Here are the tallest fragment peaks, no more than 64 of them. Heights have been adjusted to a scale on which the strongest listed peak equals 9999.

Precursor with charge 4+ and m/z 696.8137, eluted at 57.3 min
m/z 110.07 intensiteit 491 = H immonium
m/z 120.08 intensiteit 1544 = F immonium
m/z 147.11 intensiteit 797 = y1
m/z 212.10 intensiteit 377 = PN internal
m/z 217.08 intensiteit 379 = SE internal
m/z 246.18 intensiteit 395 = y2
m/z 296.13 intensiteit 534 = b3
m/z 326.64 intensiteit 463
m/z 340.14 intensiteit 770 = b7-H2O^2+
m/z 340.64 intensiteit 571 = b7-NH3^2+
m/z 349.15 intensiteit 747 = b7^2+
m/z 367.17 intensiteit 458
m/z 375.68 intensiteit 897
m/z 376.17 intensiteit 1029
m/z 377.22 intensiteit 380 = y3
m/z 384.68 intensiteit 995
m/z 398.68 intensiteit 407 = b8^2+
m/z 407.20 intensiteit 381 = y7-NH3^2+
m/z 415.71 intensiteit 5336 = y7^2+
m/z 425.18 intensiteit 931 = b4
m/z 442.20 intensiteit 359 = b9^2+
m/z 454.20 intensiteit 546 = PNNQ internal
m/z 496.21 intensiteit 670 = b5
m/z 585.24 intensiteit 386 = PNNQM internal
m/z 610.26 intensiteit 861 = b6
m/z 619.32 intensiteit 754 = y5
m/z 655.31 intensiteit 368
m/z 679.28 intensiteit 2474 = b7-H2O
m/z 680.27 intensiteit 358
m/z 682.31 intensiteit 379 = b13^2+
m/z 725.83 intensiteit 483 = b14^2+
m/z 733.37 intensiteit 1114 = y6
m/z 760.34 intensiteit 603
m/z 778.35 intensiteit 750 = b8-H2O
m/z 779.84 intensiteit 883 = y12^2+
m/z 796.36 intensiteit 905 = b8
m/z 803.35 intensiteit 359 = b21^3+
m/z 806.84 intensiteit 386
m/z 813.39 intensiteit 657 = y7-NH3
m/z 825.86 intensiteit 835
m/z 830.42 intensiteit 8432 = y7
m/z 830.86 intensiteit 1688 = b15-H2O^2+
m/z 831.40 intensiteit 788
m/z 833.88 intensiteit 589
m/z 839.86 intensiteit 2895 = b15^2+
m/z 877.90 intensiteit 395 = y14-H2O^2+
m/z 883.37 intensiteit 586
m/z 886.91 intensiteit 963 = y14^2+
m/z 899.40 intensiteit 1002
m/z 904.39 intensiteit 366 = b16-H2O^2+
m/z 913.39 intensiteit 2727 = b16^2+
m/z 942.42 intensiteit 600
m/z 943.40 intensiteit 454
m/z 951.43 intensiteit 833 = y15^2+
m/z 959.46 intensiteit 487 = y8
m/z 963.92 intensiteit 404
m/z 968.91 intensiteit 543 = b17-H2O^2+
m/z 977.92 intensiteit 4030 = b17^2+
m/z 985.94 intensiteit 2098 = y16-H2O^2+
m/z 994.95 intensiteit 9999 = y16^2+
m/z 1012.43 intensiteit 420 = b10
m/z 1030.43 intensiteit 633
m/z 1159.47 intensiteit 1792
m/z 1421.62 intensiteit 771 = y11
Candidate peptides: {"ASHEANSVSELTHSC[+125.0477]FEPNNQMVK": "99%"}
Mods: N-ethylmaleimide on C15 | Monoisotopic mass: 2783.2279 Da | Intensity explained: 82% | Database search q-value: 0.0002 | Precursor neutral mass: 2783.226 Da | Order not fixed by the main ion series: A1-H3, L11-T12, N20-Q21

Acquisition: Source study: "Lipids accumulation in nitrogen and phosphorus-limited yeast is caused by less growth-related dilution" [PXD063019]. The study covers Yarrowia lipolytica and Rhodotorula toruloides. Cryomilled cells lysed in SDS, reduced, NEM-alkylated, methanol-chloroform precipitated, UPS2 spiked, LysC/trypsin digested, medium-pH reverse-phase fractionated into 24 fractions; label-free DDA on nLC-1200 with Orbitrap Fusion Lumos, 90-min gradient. Sample conditions: strain: IFO0880; material: cells; method: label-free data-dependent acquisition, Orbitrap Fusion Lumos. Cleaved with trypsin. Fragmentation mode: HCD.